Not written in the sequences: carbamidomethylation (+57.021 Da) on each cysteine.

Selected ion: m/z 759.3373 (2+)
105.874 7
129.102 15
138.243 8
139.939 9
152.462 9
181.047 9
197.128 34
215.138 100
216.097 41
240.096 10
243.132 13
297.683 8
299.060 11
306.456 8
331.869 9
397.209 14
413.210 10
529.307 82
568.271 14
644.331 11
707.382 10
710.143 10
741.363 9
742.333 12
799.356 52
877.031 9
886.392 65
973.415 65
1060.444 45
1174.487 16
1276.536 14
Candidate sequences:
1) EITNSSSGSSGNSYK | 0.99
Modified residues: none; Theoretical neutral mass: 1516.6641 Da; Error: -2.7 ppm; Matched intensity: 62%; Cleavages seen: 9 of 14; Residues whose order the peaks leave open: E1-I2, G11-N12, S13-K15
Assignments: 215.138 [a2], 973.415 [y10], 886.392 [y9], 799.356 [y8], 1060.444 [y11], 216.097 [internal TN], 1174.487 [y12], 129.102 [y1-H2O], 397.209 [y3], 568.271 [y5], 243.132 [b2], 742.333 [y7]

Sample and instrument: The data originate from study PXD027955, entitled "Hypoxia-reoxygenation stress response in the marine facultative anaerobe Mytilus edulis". The origin of the sample is Mytilus edulis. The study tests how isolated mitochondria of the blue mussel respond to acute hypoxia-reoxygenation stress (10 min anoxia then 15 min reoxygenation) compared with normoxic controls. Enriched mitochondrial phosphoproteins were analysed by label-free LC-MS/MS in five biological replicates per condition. Experimental condition: material: digestive gland mitochondria; extract: phosphoprotein enrichment; treatment: hypoxia-reoxygenation (10 min anoxia, 15 min reoxygenation). The proteins were cleaved with trypsin. Spectrometer: Q Exactive.